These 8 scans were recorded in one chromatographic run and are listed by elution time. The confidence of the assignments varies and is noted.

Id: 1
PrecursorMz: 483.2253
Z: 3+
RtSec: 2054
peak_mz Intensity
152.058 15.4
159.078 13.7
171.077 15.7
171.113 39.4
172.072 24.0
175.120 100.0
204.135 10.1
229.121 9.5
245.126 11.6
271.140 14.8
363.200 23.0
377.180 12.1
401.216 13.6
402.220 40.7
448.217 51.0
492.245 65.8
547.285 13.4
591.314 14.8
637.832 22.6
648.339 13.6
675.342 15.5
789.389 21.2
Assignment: IEHGTC(+57.02)TGVETSR picked at isotope +1
Confidence in the match: probable, 90%
Calculated mass: 1445.6569 Da
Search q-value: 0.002
Peak assignments:
y1 175.120
y3 363.200
y4 492.245
y5 591.314
y6 648.339
y2-17 245.126
internal GT 159.078
internal VE 229.121

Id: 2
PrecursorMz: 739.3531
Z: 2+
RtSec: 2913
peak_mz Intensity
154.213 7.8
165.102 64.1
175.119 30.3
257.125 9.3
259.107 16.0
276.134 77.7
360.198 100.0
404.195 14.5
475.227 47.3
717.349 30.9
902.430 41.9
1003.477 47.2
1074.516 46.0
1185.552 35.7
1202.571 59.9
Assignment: FQQATGQLEN(+0.98)NAR
Confidence in the match: probable, 95%
Calculated mass: 1476.6957 Da
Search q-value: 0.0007
Peak assignments:
y1 175.119
y3 360.198
y6 717.349
y8 902.430
y10 1074.516
y11 1202.571
b2 276.134
b3 404.195
b4 475.227
b9 1003.477
y11-17 1185.552
b2-17 259.107
internal QQ 257.125

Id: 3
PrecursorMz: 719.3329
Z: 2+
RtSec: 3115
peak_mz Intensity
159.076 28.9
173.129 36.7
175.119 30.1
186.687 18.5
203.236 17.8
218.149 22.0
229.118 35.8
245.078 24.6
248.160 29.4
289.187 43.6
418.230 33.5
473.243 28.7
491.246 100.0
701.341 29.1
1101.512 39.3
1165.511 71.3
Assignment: ASIDEEM(+15.99)QVEAAK picked at isotope +1
Confidence in the match: probable, 90%
Calculated mass: 1435.6501 Da
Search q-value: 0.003
Peak assignments:
y2 218.149
y3 289.187
y4 418.230
y10 1165.511
b2 159.076
y10-64 1101.512

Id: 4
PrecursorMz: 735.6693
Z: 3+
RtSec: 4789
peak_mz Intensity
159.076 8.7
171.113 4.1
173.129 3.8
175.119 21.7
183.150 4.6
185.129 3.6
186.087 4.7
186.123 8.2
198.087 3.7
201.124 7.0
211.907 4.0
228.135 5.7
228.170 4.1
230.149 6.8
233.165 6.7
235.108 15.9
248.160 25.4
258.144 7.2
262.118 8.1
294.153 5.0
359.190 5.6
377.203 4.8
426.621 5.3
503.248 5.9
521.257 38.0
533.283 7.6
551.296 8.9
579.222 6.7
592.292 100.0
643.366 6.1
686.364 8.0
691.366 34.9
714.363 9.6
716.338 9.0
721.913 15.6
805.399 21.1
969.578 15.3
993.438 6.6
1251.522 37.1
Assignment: TGVGVHYYDGSDFNVAGSETK picked at isotope +2
Confidence in the match: confident, 99%
Calculated mass: 2201.9865 Da
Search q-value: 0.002
Peak assignments:
y2 248.160
y3 377.203
y5 521.257
y6 592.292
y7 691.366
y8 805.399
b2 159.076
b3 258.144
b6 551.296
b7 714.363
b12 1251.522
y3-18 359.190
y5-18 503.248
b6-18 533.283
a3 230.149
a7 686.364
internal VA 171.113
internal VAG 228.135
internal FN 262.118
internal GVH 294.153
internal HYYD 579.222

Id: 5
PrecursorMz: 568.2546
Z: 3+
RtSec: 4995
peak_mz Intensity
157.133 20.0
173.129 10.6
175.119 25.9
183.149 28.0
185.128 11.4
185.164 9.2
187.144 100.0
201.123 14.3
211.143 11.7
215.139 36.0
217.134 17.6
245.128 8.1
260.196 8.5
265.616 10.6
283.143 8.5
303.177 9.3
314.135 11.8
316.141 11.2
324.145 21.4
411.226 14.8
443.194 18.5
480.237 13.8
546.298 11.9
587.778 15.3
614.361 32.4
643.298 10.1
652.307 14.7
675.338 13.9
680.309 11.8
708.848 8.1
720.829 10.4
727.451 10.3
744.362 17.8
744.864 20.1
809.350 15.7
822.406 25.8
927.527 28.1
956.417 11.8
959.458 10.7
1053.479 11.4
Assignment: HWHSTPFEMC(+57.02)ELK picked at isotope +1
Confidence in the match: confident, 99%
Calculated mass: 1700.7439 Da
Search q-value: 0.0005
Peak assignments:
y2 260.196
y5 680.309
y6 809.350
y7 956.417
y8 1053.479
b2 324.145
b3-18 443.194
b4-18^2 265.616
b5-18^2 316.141

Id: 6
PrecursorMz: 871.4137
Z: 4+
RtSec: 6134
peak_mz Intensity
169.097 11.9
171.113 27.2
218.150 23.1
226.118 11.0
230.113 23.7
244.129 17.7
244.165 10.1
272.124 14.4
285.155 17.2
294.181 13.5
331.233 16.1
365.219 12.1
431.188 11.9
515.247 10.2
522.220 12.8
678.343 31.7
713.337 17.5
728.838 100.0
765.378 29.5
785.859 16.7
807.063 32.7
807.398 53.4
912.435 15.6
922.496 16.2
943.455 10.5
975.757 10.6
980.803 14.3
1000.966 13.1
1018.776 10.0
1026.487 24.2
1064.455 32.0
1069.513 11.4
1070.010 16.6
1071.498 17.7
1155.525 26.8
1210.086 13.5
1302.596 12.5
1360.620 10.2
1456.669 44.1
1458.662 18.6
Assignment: N(+0.98)GVDGVYDKDPALHDDAVRYDEISYDEVLAK
Confidence in the match: likely, 75%
Close rivals: NGVDGVYDKDPALHDDAVRYDEISYDEVLAK picked at isotope +1 [unlikely, 5%]
A deamidated peptide is hard to tell from a heavier isotope of the unmodified one.
Peak assignments for the leading candidate:
y2 218.150
y3 331.233
y16^2 943.455
y17^2 1000.966
y18^2 1069.513
y18^3 713.337
y21^2 1210.086
y21^3 807.063
y25^3 980.803
b3 272.124
b10 1064.455
a3 244.129
internal YDKD 522.220
y21^3 M+1 807.398
y18^2 M+1 1070.010

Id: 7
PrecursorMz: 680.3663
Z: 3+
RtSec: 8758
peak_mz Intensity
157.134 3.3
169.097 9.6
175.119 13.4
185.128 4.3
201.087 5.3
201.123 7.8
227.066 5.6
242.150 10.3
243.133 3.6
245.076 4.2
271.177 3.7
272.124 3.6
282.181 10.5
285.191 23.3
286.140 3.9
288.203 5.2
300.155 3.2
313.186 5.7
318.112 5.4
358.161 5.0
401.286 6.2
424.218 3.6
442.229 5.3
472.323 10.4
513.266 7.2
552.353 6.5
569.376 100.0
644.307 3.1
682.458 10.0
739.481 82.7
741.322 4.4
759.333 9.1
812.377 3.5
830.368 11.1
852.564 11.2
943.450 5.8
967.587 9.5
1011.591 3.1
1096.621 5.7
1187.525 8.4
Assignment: AGLAEAMDALEDIGLPAIIR
Confidence in the match: confident, 99%
Calculated mass: 2038.0769 Da
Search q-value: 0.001
Peak assignments:
y1 175.119
y2 288.203
y3 401.286
y4 472.323
y5 569.376
y5^2 285.191
y6 682.458
y7 739.481
y8 852.564
y9 967.587
b3 242.150
b4 313.186
b5 442.229
b6 513.266
b7 644.307
b8 759.333
b9 830.368
b10 943.450
b12 1187.525
y2-17 271.177
y5-17 552.353
b5-18 424.218
b8-18 741.322
internal LA-28 157.134
internal PA 169.097
internal LA 185.128
internal AE 201.087
internal ED-18 227.066
internal LE 243.133
internal ED 245.076
internal AEA 272.124
internal LPA 282.181
internal DIG 286.140
internal DAL 300.155
internal AMD 318.112
internal LED 358.161

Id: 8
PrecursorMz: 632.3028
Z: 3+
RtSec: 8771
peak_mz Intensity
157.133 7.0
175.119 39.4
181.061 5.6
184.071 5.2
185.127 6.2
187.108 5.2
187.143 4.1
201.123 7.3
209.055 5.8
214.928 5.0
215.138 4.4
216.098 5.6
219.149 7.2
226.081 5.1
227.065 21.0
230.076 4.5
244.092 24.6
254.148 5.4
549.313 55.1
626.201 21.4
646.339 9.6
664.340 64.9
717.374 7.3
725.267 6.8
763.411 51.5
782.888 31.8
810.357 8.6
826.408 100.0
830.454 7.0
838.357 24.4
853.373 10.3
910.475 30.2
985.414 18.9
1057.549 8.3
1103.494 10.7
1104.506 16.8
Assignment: DQSGTDVLFFVDNIFR + a sodium ion in place of a proton (+21.982 Da) (site open)
Confidence in the match: probable, 90%
Peak assignments:
y1 175.119
y4 549.313
y5 664.340
y6 763.411
y7 910.475
y8 1057.549
y13^2 782.888
y14^2 826.408
b2 244.092
b6 626.201
b7 725.267
b8 838.357
b9 985.414
b2-18 226.081
b2-17 227.065
a2 216.098
a8 810.357
internal DN 230.076

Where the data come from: The study's record names Alteromonas macleodii and Ruegeria pomeroyi DSS-3. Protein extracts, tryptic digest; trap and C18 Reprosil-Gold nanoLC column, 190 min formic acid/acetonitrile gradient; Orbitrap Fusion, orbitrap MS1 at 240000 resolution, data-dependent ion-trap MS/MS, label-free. The sample: strain: DSS-3; material: cells; medium: acetate. Proteins were proteolysed with trypsin. The instrument used was Orbitrap Fusion.